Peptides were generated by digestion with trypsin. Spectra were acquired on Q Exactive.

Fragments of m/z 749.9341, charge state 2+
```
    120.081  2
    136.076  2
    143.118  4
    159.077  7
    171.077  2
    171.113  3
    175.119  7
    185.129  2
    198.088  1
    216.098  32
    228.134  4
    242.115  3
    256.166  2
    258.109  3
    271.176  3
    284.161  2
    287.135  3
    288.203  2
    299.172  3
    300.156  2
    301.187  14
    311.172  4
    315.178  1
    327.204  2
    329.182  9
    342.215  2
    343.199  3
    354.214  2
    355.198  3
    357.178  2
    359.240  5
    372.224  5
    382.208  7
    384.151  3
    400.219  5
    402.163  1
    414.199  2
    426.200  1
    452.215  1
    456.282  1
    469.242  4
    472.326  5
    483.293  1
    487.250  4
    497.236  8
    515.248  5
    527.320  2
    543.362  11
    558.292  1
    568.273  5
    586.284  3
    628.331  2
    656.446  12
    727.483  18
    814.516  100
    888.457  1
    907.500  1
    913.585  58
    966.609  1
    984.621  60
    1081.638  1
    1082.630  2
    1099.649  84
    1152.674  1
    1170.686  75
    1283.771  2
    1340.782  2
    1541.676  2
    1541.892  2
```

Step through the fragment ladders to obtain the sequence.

Precursor: m/z 749.9341; charge: 2+; neutral mass: 1497.854 Da.

With water plus a proton (19.018) as the starting point, the y ladder from the C-terminus reads:
y1 175.119: +156.101 = R
y2 288.203: +113.084 = L/I
y3 359.240: +71.037 = A
y4 472.326: +113.086 = L/I
y5 543.362: +71.036 = A
y6 656.446: +113.084 = L/I
y7 727.483: +71.037 = A
y8 814.516: +87.033 = S
y9 913.585: +99.069 = V
y10 984.621: +71.036 = A
y11 1099.649: +115.028 = D
y12 1170.686: +71.037 = A
y13 1283.771: +113.085 = L/I
y14 1340.782: +57.011 = G
MH+ minus the last y ion: 158.08 = a gap, perhaps A + S, or G + T

The b ladder begins at 1.007 (a proton) and is read from the N-terminus:
b2 159.077: +158.070 = a gap, perhaps A + S, or G + T
b3 216.098: +57.021 = G
b4 329.182: +113.084 = L/I
b5 400.219: +71.037 = A
b6 515.248: +115.029 = D
b7 586.284: +71.036 = A

These singly charged ions give only part of the sequence: (158.070 Da)GLADAVSALALALR. Each L may be isoleucine.

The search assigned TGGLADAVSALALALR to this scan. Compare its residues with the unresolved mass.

TG accounts for the 158.070 gap (calc. 158.069).
Whole peptide: calculated 1497.851 Da, measured 1497.854.

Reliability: 99%
Assignments:
* 175.119 = y1+
* 288.203 = y2+
* 359.240 = y3+
* 472.326 = y4+
* 543.362 = y5+
* 656.446 = y6+
* 727.483 = y7+
* 814.516 = y8+
* 913.585 = y9+
* 984.621 = y10+
* 1099.649 = y11+
* 1170.686 = y12+
* 1283.771 = y13+
* 1340.782 = y14+
* 159.077 = b2+
* 216.098 = b3+
* 329.182 = b4+
* 400.219 = b5+
* 515.248 = b6+
* 586.284 = b7+
* 271.176 = y2-NH3+
* 342.215 = y3-NH3+
* 966.609 = y10-H2O+
* 1081.638 = y11-H2O+
* 1082.630 = y11-NH3+
* 1152.674 = y12-H2O+
* 198.088 = b3-H2O+
* 311.172 = b4-H2O+
* 382.208 = b5-H2O+
* 497.236 = b6-H2O+
* 568.273 = b7-H2O+
* 301.187 = a4+
* 372.224 = a5+
* 487.250 = a6+
* 558.292 = a7+
* 143.118 = internal GL-CO
* 171.113 = internal GL
* 185.129 = internal LA
* 228.134 = internal GGL
* 256.166 = internal ALA
* 258.109 = internal ADA
* 299.172 = internal GGLA
* 300.156 = internal LAD
* 343.199 = internal SALA
* 357.178 = internal GLAD